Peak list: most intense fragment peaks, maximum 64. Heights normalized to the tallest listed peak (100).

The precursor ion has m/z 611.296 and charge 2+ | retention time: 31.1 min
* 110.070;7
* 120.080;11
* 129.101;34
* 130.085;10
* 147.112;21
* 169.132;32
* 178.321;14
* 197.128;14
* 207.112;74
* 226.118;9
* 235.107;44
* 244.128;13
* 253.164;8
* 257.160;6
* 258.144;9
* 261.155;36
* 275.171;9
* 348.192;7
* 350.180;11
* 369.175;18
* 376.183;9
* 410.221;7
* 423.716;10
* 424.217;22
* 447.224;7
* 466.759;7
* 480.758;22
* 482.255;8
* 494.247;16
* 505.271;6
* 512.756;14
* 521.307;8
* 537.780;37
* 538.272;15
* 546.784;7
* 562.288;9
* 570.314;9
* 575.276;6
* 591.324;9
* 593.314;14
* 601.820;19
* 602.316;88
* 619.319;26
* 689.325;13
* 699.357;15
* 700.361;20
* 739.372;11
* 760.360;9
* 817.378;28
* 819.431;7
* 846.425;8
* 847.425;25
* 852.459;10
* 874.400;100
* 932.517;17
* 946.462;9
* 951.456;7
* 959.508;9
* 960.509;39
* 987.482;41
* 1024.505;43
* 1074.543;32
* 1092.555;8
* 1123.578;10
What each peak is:
y1: 147.11
y3: 376.18
y4: 447.22
y5: 575.28
y6: 689.33
y7: 760.36
y8: 817.38
y9: 874.40
y10: 987.48
y10++: 494.25
b2: 235.11
b3: 348.19
b9: 846.43
y1-H2O: 129.10
y1-NH3: 130.09
y2-H2O: 244.13
a2: 207.11
imm F: 120.08
Plausible peptides: {"SFLGGANQANDK": 0.98}
Chemical formula: C51H80N16O19 | Share of listed intensity explained: 37% | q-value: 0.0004 | Taxon: Rhodotorula toruloides | Precursor neutral mass: 1220.577 Da

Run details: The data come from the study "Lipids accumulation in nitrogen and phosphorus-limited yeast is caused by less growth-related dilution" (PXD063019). The study covers Yarrowia lipolytica and Rhodotorula toruloides. Recorded for this sample: strain: IFO0880; material: cells; method: label-free data-dependent acquisition, Orbitrap Fusion Lumos. Digestion of the proteins employed trypsin. Dissociation method: HCD.